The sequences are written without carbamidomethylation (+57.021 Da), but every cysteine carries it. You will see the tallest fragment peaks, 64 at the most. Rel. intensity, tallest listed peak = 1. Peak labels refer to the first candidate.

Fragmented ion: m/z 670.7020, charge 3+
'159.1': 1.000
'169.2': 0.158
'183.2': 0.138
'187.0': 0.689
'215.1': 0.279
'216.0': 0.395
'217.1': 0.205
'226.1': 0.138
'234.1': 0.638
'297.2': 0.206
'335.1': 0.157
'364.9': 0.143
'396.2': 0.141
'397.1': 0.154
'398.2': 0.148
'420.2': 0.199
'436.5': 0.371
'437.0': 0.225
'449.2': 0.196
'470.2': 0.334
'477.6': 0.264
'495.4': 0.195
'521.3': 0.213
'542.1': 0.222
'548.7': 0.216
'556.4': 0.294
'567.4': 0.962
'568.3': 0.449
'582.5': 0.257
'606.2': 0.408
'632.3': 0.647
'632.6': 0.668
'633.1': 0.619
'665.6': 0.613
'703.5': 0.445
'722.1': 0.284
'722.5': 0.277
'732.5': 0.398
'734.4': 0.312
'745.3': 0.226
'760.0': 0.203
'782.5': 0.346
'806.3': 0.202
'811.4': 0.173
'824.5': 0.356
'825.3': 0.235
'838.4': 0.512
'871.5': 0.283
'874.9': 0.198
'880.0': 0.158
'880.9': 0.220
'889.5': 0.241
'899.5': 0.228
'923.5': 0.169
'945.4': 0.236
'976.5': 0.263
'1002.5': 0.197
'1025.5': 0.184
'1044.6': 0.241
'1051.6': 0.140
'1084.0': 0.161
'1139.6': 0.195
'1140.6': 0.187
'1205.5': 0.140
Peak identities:
159.1  immonium W
187.0  a2
215.1  b2
234.1  y2
335.1  y3
436.5  y8^2+
477.6  b8^2+
606.2  y6
632.6  y16^3+
734.4  y7
838.4  b14^2+
871.5  y8
880.0  b15-18^2+
889.5  b15^2+ or y15-18^2+
923.5  b16-18^2+
1139.6  b9
Top hit: DVPRPIKFWHQTGLTSK (very high)
Calculated mass: 2009.0847 Da | Mass error: -0.3 ppm | Intensity explained: 33% | Bond coverage: 8 of 16 | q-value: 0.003 | Neutral mass: 2009.084 Da | Stretches of unproven order: P3-F8, T12-L14, S16-K17

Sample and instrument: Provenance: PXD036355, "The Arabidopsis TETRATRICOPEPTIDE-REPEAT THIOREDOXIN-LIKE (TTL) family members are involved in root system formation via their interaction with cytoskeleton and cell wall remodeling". This one is from Arabidopsis thaliana. Recorded for this sample: material: seedlings (2-week-old); extract: anti-GFP immunoprecipitate. The peptides result from digestion with trypsin. For these measurements the instrument was Orbitrap Fusion. Fragments were measured at unit resolution, so match them within 0.5 m/z.